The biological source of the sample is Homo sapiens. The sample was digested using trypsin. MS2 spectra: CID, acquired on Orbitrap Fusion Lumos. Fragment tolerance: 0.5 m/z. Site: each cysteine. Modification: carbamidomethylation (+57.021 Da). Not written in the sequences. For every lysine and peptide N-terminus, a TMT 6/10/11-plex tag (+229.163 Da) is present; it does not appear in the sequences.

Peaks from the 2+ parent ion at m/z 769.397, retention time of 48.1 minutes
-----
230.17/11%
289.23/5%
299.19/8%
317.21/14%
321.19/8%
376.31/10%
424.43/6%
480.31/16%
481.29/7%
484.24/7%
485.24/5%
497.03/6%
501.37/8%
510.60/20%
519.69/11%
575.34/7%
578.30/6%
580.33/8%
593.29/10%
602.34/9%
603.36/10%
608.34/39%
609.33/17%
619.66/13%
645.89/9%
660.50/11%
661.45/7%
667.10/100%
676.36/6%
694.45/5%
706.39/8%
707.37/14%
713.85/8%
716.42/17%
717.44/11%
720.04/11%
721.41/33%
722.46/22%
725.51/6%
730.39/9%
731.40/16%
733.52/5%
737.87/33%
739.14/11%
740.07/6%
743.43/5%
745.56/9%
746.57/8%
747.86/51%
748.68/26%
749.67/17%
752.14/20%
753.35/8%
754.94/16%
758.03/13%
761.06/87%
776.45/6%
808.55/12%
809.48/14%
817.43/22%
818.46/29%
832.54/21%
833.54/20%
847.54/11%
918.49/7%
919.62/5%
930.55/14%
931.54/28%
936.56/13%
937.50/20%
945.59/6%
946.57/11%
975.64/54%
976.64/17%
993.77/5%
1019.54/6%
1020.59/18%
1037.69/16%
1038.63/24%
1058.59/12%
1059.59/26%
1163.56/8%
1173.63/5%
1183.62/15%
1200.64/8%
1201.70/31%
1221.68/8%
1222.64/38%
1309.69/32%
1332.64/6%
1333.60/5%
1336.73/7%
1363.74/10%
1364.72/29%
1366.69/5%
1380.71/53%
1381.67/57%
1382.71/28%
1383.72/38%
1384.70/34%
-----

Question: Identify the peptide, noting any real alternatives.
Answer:
- SYQLSQTYYR - 99%

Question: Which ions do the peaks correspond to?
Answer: 501.37 = y3, 602.34 = y4, 730.39 = y5, 817.43 = y6, 930.55 = y7, 1058.59 = y8, 1221.68 = y9, 317.21 = b1, 480.31 = b2, 608.34 = b3, 721.41 = b4, 808.55 = b5, 936.56 = b6, 1037.69 = b7, 1200.64 = b8, 1363.74 = b9, 321.19 = y2-17, 484.24 = y3-17, 918.49 = b6-18, 1019.54 = b7-18, 1020.59 = b7-17, 1183.62 = b8-17, 289.23 = a1, 580.33 = a3, 481.29 = b2 13C, 609.33 = b3 13C

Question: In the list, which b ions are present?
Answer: b1, b2, b3, b4, b5, b6, b7, b8 and b9.

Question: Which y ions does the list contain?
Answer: y3, y4, y5, y6, y7, y8 and y9.

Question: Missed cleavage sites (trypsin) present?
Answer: No missed cleavages.

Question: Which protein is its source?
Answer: General transcription factor 3C polypeptide 1 (GTF3C1, Q12789), residues 1500 to 1509.